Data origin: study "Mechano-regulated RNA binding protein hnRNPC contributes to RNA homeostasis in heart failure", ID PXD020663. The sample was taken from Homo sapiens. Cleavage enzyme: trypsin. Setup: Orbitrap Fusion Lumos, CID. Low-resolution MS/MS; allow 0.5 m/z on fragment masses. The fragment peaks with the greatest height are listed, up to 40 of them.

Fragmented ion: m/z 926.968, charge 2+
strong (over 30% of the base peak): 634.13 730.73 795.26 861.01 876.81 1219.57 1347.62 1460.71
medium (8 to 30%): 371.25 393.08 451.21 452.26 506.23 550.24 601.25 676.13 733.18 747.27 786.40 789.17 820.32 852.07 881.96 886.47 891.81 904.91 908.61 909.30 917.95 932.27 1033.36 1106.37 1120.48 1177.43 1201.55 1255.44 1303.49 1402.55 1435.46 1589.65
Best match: (+304.21)-LEEAGGATSVQIEMN
Confidence in the match: 99%
Other contenders: none
Modified residues: a TMTpro tag on the N-terminus
Chemical formula: C71[13C]7H130N18[15N]2O29S
Measured neutral mass: 1851.921 Da
Cleavage: one end was not made by the enzyme
What each peak is: 393.08 = y3 +EMN, 506.23 = y4 +I, 634.13 = y5 +Q, 733.18 = y6 +V, 820.32 = y7 +S, 1106.37 = y11, 1177.43 = y12 +A, 1435.46 = y14 +EE, 747.27 = b4, 932.27 = b7 +GGA, 1033.36 = b8 +T, 1120.48 = b9 +S, 1219.57 = b10 +V, 1347.62 = b11 +Q, 1460.71 = b12 +I, 1589.65 = b13 +E, 786.40 = b5-H2O, 1201.55 = b10-H2O, 917.95 = precursor-H2O^2